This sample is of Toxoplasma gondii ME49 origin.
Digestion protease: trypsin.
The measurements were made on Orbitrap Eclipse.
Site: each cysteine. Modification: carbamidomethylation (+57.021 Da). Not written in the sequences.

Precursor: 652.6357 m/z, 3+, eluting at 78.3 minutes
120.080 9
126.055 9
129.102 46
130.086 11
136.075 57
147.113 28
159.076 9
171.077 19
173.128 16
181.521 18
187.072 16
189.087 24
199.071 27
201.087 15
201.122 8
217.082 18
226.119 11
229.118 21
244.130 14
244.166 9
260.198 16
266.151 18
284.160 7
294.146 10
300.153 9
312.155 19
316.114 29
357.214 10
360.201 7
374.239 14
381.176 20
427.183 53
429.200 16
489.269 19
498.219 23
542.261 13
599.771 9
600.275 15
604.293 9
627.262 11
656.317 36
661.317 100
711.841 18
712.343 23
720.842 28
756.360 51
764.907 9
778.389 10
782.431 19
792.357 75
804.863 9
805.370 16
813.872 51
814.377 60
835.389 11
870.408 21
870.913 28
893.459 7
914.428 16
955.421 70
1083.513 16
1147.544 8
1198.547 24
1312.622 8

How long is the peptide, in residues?
A total of 17 residues.

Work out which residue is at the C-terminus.
Lysine, written K.

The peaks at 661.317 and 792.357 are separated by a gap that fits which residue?
The interval measures 131.040 and matches methionine (M), residue mass 131.040.

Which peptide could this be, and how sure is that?
#1 ESLDAELDKYMGDDNIK (confidence 99%)

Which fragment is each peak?
147.113 is y(1), 260.198 is y(2), 374.239 is y(3), 489.269 is y(4), 604.293 is y(5), 661.317 is y(6), 792.357 is y(7), 955.421 is y(8), 1083.513 is y(9), 542.261 is y(9)++, 1198.547 is y(10), 599.771 is y(10)++, 656.317 is y(11)++, 720.842 is y(12)++, 756.360 is y(13)++, 813.872 is y(14)++, 870.408 is y(15)++, 217.082 is b(2), 129.102 is y(1)-H2O, 130.086 is y(1)-NH3, 357.214 is y(3)-NH3, 711.841 is y(12)-H2O++, 804.863 is y(14)-H2O++, 805.370 is y(14)-NH3++, 199.071 is b(2)-H2O, 312.155 is b(3)-H2O, 427.183 is b(4)-H2O, 498.219 is b(5)-H2O, 627.262 is b(6)-H2O, 189.087 is a(2), 159.076 is int. DA-CO, 173.128 is int. SL-CO, 187.072 is int. DA, 201.087 is int. AE, 201.122 is int. SL, 229.118 is int. LD, 244.130 is int. DK, 300.153 is int. LDA, 316.114 is int. DAE, 429.200 is int. LDAE, 136.075 is immonium Y, 712.343 is y(12)-H2O++ isotope, 814.377 is y(14)++ isotope, 870.913 is y(15)++ isotope

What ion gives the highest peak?
m/z 661.317 represents y(6), namely the last 6 residues (GDDNIK), charge 1+.